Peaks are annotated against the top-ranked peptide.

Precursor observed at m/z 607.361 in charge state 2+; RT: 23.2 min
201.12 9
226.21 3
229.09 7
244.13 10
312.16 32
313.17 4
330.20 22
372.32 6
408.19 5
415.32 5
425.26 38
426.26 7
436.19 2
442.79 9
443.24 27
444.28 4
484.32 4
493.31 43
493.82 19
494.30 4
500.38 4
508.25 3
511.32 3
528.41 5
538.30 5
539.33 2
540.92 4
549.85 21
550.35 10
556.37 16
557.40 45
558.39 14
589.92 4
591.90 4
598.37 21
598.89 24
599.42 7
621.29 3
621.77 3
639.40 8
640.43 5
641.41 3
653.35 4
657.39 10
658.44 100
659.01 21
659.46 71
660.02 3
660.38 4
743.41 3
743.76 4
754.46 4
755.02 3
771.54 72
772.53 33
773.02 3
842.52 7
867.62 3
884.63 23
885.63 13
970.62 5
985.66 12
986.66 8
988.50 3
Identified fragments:
m/z 244.13: y_2
m/z 372.32: y_3
m/z 500.38: y_4
m/z 557.40: y_5
m/z 658.44: y_6
m/z 771.54: y_7
m/z 884.63: y_8
m/z 442.79: y_8 2+
m/z 985.66: y_9
m/z 493.31: y_9 2+
m/z 549.85: y_10 2+
m/z 229.09: b_2
m/z 330.20: b_3
m/z 443.24: b_4
m/z 556.37: b_5
m/z 657.39: b_6
m/z 842.52: b_8
m/z 970.62: b_9
m/z 226.21: y_2-H2O
m/z 754.46: y_7-NH3
m/z 867.62: y_8-NH3
m/z 312.16: b_3-H2O
m/z 425.26: b_4-H2O
m/z 538.30: b_5-H2O
m/z 639.40: b_6-H2O
m/z 201.12: a_2
m/z 415.32: a_4
m/z 528.41: a_5
m/z 598.37: precursor-H2O 2+
m/z 444.28: b_4 iso1
m/z 558.39: y_5 iso1
m/z 772.53: y_7 iso1
m/z 885.63: y_8 iso1
m/z 986.66: y_9 iso1
First choice: DLTLITGQKPK
How sure: 0.99
Calculated monoisotopic mass: 1212.7078 Da; Share of listed intensity explained: 73%; From protein: Large ribosomal subunit protein uL5 (rplE, B7GNC8); Location: 66-76; Species: Bifidobacterium longum; Order not shown by the fragments: P10-K11

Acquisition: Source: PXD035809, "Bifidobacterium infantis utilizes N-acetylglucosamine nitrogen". The study's record names Bifidobacterium longum subsp. infantis and Bifidobacterium longum subsp. infantis ATCC 15697 = JCM 1222 = DSM 20088. The proteins underwent trypsin digestion. Instrument for these spectra: Orbitrap Fusion. Fragments were measured at unit resolution, so match them within 0.5 m/z.